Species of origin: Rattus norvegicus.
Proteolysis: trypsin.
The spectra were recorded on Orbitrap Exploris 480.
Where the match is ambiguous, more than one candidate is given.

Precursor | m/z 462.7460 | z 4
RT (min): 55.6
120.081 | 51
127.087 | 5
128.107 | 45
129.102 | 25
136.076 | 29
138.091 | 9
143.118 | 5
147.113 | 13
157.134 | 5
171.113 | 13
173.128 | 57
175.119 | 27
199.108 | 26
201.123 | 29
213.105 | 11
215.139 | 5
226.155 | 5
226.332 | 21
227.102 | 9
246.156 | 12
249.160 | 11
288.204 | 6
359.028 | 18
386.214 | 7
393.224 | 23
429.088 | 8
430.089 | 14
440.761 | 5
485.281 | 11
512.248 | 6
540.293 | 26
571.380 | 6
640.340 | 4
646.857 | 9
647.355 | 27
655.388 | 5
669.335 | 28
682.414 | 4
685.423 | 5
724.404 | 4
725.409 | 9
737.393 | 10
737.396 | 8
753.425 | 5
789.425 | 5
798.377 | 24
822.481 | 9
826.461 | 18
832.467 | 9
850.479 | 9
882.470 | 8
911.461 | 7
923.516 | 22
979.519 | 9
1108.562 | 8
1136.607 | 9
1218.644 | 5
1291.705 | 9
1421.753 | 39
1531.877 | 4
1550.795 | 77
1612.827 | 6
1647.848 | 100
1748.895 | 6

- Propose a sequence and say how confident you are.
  {"VTPEERPKLEEFFAR": "99%"}

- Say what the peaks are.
  y1 175.119, y2 246.156, y3 393.224, y4 540.293, y5 669.335, y6 798.377, y7 911.461, y9 1136.607, y10^2 646.857, y11 1421.753, y12 1550.795, y13 1647.848, y14 1748.895, b2 201.123, a2 173.128, internal TP-28 171.113, internal TP 199.108, internal PK 226.155, internal PE 227.102, internal PEER 512.248, internal PEERPK 737.393, immonium F 120.081

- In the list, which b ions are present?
  b2.

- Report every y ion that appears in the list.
  y1, y2, y3, y4, y5, y6, y7, y9, y10, y11, y12, y13 and y14.

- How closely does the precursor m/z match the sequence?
  The mass error is -1.5 ppm, as the calculated m/z is 462.7467.